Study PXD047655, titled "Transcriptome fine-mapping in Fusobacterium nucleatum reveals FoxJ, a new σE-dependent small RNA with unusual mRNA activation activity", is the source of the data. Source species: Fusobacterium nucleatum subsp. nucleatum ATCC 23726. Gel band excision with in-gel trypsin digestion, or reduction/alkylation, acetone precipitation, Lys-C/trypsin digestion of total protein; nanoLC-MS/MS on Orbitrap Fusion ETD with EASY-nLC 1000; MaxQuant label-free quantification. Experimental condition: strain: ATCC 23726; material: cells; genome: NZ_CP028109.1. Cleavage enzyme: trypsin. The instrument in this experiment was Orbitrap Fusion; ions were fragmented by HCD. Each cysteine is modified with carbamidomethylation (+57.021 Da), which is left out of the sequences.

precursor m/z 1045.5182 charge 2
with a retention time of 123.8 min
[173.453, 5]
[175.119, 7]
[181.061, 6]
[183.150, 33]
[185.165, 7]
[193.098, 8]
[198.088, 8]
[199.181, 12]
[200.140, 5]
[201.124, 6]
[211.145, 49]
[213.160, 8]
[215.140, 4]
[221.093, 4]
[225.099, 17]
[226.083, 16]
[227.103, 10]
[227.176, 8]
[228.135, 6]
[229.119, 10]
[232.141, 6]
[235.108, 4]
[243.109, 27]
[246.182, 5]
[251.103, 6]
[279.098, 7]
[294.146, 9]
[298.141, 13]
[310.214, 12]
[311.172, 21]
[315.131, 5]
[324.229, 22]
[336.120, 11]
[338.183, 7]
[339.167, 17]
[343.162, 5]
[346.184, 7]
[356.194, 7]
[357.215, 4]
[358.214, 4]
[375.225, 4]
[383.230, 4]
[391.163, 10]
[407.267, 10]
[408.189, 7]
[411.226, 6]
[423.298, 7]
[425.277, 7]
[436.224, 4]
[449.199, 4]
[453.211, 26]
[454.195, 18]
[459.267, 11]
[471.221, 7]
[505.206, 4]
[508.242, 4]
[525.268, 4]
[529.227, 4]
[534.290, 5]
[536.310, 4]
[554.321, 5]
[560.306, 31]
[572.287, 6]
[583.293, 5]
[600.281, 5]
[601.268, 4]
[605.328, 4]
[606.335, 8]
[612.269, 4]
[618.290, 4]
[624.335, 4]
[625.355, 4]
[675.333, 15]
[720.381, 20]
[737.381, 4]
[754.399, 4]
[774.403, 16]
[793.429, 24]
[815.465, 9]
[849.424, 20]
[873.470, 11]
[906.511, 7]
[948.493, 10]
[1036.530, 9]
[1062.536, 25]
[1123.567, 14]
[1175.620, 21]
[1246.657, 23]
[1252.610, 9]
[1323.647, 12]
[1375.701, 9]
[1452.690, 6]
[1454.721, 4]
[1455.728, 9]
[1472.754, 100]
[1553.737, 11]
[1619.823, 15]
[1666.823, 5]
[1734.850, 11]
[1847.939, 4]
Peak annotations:
175.12 → y(1)
200.14 → int NI-CO
201.12 → int ID-CO
225.10 → b(2)-H2O
226.08 → b(2)-NH3
227.10 → int PE
228.14 → int NI
229.12 → int ID
232.14 → y(2)
243.11 → b(2)
298.14 → int PEA
338.18 → b(3)-H2O
339.17 → b(3)-NH3
343.16 → int NID
346.18 → y(3)
356.19 → b(3)
391.16 → int ENF
411.23 → int PEAL
453.21 → b(4)-H2O
454.20 → b(4)-NH3
459.27 → y(4)
471.22 → b(4)
525.27 → int PEALN
600.28 → b(5)-H2O
601.27 → b(5)-NH3
606.34 → y(5)
618.29 → b(5)
624.34 → int PEALNV
720.38 → y(6)
849.42 → y(7)
948.49 → y(8)
1062.54 → y(9)
1175.62 → y(10)
1246.66 → y(11)
1375.70 → y(12)
1455.73 → y(13)-NH3
1472.75 → y(13)
1619.82 → y(14)
1734.85 → y(15)
1847.94 → y(16)
Top hit: QNIDFPEALNVENFLNGR, 0.99
Theoretical neutral mass: 2089.0229 Da
Explained intensity: 50%
From protein: Trk system potassium uptake protein TrkA (trkA, D5RB08)
Protein positions: 132-149
Precursor neutral mass: 2089.022 Da
Order not fixed by the main ion series: Q1-N2